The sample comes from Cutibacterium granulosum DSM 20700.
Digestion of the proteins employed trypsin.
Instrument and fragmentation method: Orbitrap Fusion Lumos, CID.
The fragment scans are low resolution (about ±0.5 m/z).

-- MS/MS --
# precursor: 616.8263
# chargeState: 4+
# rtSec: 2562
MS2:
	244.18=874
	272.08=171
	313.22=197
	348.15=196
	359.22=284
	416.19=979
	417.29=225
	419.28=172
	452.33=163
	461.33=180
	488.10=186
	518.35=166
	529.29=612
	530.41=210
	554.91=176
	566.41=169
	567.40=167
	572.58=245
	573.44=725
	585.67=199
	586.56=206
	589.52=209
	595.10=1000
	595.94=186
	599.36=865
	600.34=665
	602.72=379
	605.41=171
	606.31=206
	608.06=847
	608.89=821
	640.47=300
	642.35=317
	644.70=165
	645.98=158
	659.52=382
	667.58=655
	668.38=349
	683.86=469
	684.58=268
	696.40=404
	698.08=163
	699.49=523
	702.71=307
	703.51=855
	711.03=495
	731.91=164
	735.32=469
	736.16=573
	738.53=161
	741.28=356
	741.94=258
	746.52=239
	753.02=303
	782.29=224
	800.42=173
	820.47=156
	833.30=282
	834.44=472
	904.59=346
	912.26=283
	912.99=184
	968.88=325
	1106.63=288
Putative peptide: AM(ox)QEHGHHPLLLVGGATGLIGDPK
ID confidence: 0.90
Mass error: +2.8 ppm
Cleavages seen: 8 of 23
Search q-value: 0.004
Source protein: Tyrosine--tRNA ligase (tyrS, U1F7P7)
Position in protein: 58-81
Observed mass: 2463.276 Da
Stretches of unproven order: A1-L11, L12-A16, P23-K24
Peak assignments:
  244.18 y2
  359.22 y3
  416.19 y4
  417.29 y4 iso1
  529.29 y5
  530.41 y5 iso1
  589.52 b17(3+)
  599.36 y13(2+)
  642.35 y6
  683.86 b20(3+)
  699.49 y7
  702.71 b21(3+)
  741.28 b22(3+)
  800.42 y8
  820.47 y17-18(2+)
  912.26 b18(2+)
  968.88 b19(2+)